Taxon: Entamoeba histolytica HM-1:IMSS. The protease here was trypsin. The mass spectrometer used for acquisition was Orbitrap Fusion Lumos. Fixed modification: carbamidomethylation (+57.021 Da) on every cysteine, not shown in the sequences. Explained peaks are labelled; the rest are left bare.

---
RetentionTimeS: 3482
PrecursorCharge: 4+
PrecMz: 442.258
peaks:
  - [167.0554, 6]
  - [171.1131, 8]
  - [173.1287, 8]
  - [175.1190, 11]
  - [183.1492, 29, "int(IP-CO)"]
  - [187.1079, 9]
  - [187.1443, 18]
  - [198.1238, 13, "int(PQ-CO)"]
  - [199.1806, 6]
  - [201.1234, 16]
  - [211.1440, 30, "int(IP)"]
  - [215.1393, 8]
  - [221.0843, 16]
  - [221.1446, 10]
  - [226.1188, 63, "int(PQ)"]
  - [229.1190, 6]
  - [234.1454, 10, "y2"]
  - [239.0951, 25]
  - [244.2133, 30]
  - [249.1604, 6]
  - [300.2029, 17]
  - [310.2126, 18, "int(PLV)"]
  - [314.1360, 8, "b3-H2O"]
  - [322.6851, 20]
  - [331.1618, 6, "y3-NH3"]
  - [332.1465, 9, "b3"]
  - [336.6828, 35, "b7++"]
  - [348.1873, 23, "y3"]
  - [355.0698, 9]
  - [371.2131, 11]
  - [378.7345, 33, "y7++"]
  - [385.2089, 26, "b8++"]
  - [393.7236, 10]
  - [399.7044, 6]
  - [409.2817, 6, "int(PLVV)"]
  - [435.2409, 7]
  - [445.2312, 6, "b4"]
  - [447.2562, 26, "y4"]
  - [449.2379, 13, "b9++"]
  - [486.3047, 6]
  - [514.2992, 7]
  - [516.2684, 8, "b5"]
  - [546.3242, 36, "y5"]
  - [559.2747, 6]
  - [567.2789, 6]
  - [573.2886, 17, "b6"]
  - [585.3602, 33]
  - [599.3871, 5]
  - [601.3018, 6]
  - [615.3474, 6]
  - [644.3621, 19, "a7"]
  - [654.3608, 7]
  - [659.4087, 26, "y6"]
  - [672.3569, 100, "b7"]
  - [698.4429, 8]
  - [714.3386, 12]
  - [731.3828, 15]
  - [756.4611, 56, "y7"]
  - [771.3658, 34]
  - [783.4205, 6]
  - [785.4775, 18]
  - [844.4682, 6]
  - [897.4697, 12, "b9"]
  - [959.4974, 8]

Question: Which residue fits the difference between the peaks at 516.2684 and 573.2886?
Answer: It works out to 57.0202, which fits glycine (G) (residue mass 57.0215).

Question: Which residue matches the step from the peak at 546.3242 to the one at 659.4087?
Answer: The residue mass of leucine or isoleucine (L/I) is 113.0841, which matches the gap of 113.0845.

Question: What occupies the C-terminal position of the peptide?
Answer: K (lysine).

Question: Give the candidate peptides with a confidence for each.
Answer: GHHIAGVPQIPLVVNSK (99%)